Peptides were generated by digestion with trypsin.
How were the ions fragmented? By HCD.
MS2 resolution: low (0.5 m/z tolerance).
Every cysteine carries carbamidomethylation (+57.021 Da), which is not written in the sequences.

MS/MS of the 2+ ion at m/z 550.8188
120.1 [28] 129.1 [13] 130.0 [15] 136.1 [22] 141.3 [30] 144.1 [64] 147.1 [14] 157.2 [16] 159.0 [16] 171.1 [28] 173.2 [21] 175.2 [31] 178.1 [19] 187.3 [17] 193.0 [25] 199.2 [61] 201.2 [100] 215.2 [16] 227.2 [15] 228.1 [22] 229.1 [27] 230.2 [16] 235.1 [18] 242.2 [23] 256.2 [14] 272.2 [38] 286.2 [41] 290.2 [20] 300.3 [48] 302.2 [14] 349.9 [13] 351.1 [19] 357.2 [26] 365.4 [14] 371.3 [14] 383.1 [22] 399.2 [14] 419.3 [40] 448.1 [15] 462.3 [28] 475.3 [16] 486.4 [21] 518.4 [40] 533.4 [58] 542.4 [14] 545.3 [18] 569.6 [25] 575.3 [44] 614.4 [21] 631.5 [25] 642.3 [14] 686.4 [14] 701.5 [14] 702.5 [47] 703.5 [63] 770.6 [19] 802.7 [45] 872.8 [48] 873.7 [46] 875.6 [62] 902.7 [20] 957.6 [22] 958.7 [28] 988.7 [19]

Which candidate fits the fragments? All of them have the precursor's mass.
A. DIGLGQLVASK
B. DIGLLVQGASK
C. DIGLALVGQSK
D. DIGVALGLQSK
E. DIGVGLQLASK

Answer: C
b and y ions that find a matching peak: 6 for A, 6 for B, 9 for C, 6 for D and 4 for E.

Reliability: 0.99
Fragment matches: 201.2: a2, 872.8: y9, 702.5: y7, 286.2: b3, 419.3: y4, 518.4: y5, 229.1: b2, 631.5: y6, 614.4: y6-NH3, 371.3: a4, 147.1: y1, 129.1: y1-H2O